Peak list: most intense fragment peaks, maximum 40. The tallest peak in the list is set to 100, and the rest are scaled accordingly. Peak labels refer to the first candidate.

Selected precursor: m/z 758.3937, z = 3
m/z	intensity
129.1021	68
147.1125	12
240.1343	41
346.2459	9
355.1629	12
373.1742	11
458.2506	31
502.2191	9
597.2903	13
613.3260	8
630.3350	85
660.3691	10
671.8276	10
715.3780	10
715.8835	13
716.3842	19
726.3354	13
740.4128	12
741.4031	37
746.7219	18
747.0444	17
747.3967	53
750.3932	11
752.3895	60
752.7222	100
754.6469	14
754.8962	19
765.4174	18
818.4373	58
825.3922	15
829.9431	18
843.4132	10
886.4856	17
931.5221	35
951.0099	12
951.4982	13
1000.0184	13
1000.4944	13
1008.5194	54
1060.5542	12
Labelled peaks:
y(1)-H2O+: 129.1021
y(1)+: 147.1125
b(2)-H2O+: 240.1343
y(3)+: 346.2459
b(3)-H2O+: 355.1629
b(3)+: 373.1742
b(4)+: 502.2191
b(5)-H2O+: 597.2903
y(6)+: 660.3691
b(11)++: 671.8276
y(19)+++: 715.3780
y(13)++: 715.8835
y(13)++ isotope: 716.3842
b(6)-H2O+: 726.3354
y(7)+: 747.3967
precursor-H2O+++: 752.3895
precursor-NH3+++: 752.7222
b(13)-H2O++: 754.8962
y(14)++: 765.4174
y(8)+: 818.4373
b(7)-H2O+: 825.3922
y(15)++: 829.9431
b(7)+: 843.4132
y(16)++: 886.4856
y(9)+: 931.5221
y(17)++: 951.0099
y(18)-NH3++: 1000.0184
y(18)++: 1008.5194
y(10)+: 1060.5542
Peptide matches: {"EKDELEVKNQELASANEAKK": "99%"}
PTMs: none | Chemical formula: C95H161N27O37 | Precursor mass error: +2.0 ppm | Matched intensity: 74% | Bond coverage: 14 of 19 | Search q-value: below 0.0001 | Precursor neutral mass: 2272.159 Da | Order not fixed by the main ion series: K8-Q10, A15-E17, A18-K19

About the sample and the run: Species: Akkermansia muciniphila ATCC BAA-835. The study examines how the gut bacterium Akkermansia muciniphila MucT adapts at the proteome level to dietary proanthocyanidins, with attention to iron acquisition and xenosiderophore uptake. Cultures were grown in basal medium with cranberry PACs, grape skin PACs, urolithin A or a vehicle control, in triplicate, and harvested after 12 and 21 hours. The sample: strain: MucT (ATCC BAA-835); material: cells; medium: basal medium; treatment: vehicle control; time: 12 h. Digested with trypsin. The peptide ions were fragmented by HCD; the mass spectrometer was Orbitrap Exploris 480.